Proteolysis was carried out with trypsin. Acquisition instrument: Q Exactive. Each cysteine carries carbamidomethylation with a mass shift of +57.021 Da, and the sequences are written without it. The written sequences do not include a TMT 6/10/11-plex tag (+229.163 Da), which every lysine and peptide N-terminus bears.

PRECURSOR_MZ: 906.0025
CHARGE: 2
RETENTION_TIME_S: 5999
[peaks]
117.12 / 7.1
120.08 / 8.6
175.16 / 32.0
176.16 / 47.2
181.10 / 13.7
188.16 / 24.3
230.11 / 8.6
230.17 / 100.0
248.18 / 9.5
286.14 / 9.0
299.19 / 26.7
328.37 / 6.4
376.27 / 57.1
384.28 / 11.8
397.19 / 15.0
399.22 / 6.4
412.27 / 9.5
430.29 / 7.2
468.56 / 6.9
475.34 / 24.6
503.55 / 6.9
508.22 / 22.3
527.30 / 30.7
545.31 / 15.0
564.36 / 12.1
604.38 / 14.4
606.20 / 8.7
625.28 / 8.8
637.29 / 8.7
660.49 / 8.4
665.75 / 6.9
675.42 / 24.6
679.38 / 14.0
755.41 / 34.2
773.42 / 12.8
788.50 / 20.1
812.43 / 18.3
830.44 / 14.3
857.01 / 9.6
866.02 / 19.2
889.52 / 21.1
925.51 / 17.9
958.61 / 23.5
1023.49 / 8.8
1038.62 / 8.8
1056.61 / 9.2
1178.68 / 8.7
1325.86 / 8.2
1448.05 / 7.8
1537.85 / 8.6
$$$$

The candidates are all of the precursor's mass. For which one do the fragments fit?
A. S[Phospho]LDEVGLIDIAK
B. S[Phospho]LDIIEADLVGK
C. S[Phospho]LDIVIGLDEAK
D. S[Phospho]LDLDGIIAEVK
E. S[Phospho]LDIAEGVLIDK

D (S[Phospho]LDLDGIIAEVK). Count of matched b and y ions: 6 for A, 2 for B, 2 for C, 8 for D and 3 for E.

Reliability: 0.99
Peak assignments:
  230.17 tag ion
  286.14 LDG internal
  376.27 y1
  399.22 LDGI internal
  412.27 b2-98
  475.34 y2
  527.30 b3-98
  604.38 y3
  625.28 b3
  675.42 y4
  755.41 b5-98
  788.50 y5
  812.43 b6-98
  857.01 prec-98(2+)
  925.51 b7-98
  958.61 y7
  1023.49 b7
  1056.61 y8-17